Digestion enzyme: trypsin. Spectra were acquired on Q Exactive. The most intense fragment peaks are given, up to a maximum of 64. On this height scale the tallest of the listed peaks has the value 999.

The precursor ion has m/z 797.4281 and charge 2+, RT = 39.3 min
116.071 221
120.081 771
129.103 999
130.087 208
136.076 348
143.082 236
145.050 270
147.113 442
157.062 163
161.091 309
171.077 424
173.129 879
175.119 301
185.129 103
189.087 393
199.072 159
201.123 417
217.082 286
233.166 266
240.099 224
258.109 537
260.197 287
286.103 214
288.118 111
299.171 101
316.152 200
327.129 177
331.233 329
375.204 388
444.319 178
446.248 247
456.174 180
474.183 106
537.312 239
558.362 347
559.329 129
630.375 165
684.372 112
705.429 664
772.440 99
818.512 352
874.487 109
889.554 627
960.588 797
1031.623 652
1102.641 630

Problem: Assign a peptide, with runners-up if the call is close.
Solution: STSSEAAAAIFNLALK, probability 99%

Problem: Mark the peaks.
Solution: [(129.103, "y1-H2O"), (960.588, "y9"), (120.081, "Imm-F"), (705.429, "y6"), (1031.623, "y10"), (889.554, "y8"), (258.109, "b3-H2O"), (147.113, "y1"), (171.077, "b2-H2O"), (189.087, "b2"), (375.204, "int. IFN"), (818.512, "y7"), (558.362, "y5"), (331.233, "y3"), (161.091, "a2"), (260.197, "y2"), (217.082, "int. SE"), (143.082, "int. AA"), (130.087, "y1-NH3"), (444.319, "y4"), (199.072, "int. SE-H2O"), (288.118, "int. SEA"), (474.183, "b5-H2O"), (185.129, "int. AI"), (299.171, "int. NLA")]

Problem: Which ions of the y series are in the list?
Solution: y1, y2, y3, y4, y5, y6, y7, y8, y9 and y10.